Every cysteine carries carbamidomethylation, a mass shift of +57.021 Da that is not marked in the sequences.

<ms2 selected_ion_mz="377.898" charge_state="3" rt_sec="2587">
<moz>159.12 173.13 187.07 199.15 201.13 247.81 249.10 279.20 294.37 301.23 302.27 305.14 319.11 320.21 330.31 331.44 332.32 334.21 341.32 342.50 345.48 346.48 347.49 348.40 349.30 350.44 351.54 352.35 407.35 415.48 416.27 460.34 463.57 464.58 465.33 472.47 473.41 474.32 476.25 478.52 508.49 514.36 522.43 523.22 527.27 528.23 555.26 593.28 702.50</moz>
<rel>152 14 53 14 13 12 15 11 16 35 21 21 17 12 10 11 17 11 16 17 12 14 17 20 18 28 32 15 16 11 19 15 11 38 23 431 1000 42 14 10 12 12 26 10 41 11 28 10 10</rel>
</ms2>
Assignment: SVNELIYK[+4.0251]R[+6.0201]
Posterior probability: 90%
Modifications: a SILAC label on K8 and a heavy SILAC label on R9 | Calculated monoisotopic mass: 1130.6693 Da | Bond coverage: 2 of 8 | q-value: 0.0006 | Protein: Large ribosomal subunit protein uL30 (RPL7, P18124) | Residues the ladder does not order: S1-V2, E4-R9
Annotation: 159.12 [a2] | 187.07 [b2] | 301.23 [b3] | 473.41 [y7(2+)]

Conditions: Sampled organism(s): Homo sapiens. Sample details: strain: RPE-1; material: cell lysate; extract: GFP nanotrap immunoprecipitation; silac channels: GFP (light), GFP-SNX3 (medium), GFP-SNX12 (heavy). Protein digestion was performed with trypsin. Setup: LTQ Orbitrap Velos, CID. Fragment tolerance: 0.5 m/z.